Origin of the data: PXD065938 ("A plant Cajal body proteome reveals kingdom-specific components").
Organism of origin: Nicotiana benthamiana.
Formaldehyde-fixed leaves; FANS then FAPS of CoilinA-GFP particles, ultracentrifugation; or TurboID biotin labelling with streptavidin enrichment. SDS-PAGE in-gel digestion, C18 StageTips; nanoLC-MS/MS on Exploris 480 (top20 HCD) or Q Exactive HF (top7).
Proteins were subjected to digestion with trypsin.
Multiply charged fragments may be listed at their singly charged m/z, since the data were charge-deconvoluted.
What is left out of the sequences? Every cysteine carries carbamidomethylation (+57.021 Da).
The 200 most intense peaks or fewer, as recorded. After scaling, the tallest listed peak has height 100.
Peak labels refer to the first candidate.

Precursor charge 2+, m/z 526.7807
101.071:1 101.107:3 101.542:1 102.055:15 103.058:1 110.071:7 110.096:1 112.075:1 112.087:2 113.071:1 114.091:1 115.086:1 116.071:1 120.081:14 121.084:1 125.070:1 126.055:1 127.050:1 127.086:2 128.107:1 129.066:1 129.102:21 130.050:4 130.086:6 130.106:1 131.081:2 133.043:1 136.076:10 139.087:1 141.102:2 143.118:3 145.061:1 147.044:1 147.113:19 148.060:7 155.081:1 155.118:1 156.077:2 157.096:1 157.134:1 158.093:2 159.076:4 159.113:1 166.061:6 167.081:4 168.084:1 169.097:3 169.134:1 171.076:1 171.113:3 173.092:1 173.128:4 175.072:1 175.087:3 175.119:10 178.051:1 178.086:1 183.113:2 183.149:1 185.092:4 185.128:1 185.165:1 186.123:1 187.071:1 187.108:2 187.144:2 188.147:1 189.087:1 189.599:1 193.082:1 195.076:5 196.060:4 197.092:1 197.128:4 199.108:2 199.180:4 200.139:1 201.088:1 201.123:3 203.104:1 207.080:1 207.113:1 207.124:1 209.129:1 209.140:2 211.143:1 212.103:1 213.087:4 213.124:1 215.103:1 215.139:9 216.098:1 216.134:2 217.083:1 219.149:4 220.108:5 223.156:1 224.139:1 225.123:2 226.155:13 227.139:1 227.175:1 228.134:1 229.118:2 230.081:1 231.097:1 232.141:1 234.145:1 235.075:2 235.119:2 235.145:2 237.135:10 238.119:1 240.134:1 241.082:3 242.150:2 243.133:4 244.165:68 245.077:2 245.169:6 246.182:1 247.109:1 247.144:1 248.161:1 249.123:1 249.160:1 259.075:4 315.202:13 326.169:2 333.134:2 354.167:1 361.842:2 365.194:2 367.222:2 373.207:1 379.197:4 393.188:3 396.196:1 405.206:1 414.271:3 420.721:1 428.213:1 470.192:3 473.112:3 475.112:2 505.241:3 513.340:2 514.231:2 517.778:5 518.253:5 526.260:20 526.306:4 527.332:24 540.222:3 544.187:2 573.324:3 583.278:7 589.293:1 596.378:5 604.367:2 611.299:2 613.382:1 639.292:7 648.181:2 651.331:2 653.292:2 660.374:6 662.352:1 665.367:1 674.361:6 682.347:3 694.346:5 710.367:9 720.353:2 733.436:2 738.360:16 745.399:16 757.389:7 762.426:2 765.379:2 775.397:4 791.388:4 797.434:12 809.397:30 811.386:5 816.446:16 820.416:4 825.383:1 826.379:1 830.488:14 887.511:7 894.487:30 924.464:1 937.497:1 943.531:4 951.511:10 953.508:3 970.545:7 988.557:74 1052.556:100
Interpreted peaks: 101.107 -> immonium K, 110.071 -> immonium H, 129.102 -> y1-H2O, 130.086 -> y1-NH3, 130.106 -> y1-H2O isotope, 131.081 -> a2, 147.113 -> y1, 159.076 -> b2, 226.155 -> y2-H2O, 227.139 -> y2-NH3, 228.134 -> a3, 238.119 -> b3-H2O, 244.165 -> y2, 245.169 -> y2 isotope, 315.202 -> y3, 365.194 -> a4, 393.188 -> b4, 396.196 -> b8-H2O++, 405.206 -> b8++, 414.271 -> y4, 513.340 -> y5, 517.778 -> precursor-H2O++, 540.222 -> b5, 596.378 -> y6-CH4SO, 611.299 -> a6, 639.292 -> b6, 651.331 -> int PHM[Oxidation]VVA, 660.374 -> y6, 674.361 -> b7-CH4SO, 710.367 -> a7, 720.353 -> b7-H2O, 733.436 -> y7-CH4SO, 738.360 -> b7, 745.399 -> b8-CH4SO, 791.388 -> b8-H2O, 797.434 -> y7, 809.397 -> b8, 830.488 -> y8-CH4SO, 887.511 -> y9-CH4SO, 894.487 -> y8, 951.511 -> y9, 1052.556 -> precursor
Rank 1: TGPHM[Oxidation]VVAPK
Probability: 99%
Modified residues: oxidation on M5; Calculated monoisotopic mass: 1051.5485 Da; Error: -1.5 ppm; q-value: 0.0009; Precursor neutral mass: 1051.547 Da; Peptide ends: one end was not made by the enzyme